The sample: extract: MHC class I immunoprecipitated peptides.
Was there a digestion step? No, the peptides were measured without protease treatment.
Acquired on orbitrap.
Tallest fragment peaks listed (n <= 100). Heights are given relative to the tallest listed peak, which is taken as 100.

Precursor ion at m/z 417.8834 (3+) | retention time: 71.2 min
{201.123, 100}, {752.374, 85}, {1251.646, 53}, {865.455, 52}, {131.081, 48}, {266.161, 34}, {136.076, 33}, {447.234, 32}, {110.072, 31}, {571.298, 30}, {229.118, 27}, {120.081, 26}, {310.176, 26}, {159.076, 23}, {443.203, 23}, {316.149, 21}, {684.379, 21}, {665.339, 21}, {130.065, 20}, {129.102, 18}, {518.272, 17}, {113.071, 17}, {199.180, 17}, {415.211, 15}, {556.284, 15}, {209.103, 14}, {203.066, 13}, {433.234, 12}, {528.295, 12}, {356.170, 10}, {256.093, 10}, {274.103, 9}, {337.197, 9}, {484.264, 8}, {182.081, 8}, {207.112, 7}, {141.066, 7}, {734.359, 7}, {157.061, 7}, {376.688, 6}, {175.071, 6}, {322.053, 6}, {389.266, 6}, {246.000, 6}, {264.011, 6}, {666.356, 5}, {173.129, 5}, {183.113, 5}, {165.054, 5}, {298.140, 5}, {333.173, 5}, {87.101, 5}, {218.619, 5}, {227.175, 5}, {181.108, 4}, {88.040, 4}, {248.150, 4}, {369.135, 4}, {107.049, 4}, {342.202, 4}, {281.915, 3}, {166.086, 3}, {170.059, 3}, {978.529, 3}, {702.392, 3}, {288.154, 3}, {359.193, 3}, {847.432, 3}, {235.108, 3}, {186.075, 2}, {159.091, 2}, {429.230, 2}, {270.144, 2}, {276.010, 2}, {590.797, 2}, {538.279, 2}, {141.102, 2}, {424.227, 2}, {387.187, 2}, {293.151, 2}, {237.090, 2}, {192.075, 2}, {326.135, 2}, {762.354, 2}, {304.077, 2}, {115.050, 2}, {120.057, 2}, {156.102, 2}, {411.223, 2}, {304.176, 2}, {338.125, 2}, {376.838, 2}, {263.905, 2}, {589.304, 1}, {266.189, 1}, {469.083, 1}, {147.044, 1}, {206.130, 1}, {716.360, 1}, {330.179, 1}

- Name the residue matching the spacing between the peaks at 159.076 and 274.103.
  The gap is 115.027, which matches aspartate (D), residue mass 115.027.

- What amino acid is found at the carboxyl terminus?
  Y, tyrosine.

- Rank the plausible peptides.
  ASDILSFAHKY (high, 99%)

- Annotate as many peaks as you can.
  immonium D	88.040
immonium H	110.072
immonium F	120.081
a(2)	131.081
immonium Y	136.076
b(2)-18	141.066
b(2)	159.076
internal LS-28	173.129
internal SD-28	175.071
internal AH-28	181.108
y(1)	182.081
internal LS-18	183.113
internal IL-28	199.180
internal LS	201.123
internal SD	203.066
internal SF-28	207.112
internal AH	209.103
internal IL	227.175
internal DI	229.118
internal SF	235.108
b(3)-18	256.093
internal HK	266.161
b(3)	274.103
y(2)-17	293.151
internal SDI-18	298.140
y(2)	310.176
internal SDI	316.149
y(5)^2	333.173
internal AHK	337.197
internal DIL	342.202
internal FAH	356.170
a(4)	359.193
y(6)^2	376.688
b(4)	387.187
y(7)-18^2	424.227
y(7)^2	433.234
internal SFAH	443.203
y(3)	447.234
internal FAHK	484.264
y(4)	518.272
y(9)-18^2	538.279
y(10)^2	590.797
y(5)	665.339
b(7)-18	716.360
y(6)	752.374
y(7)	865.455
y(8)	978.529

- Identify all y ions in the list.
  y1, y2, y3, y4, y5, y6, y7, y8 and y10.

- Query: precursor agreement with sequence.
  A theoretical m/z of 417.8838 puts the error at -0.9 ppm.

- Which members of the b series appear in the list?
  b2, b3 and b4.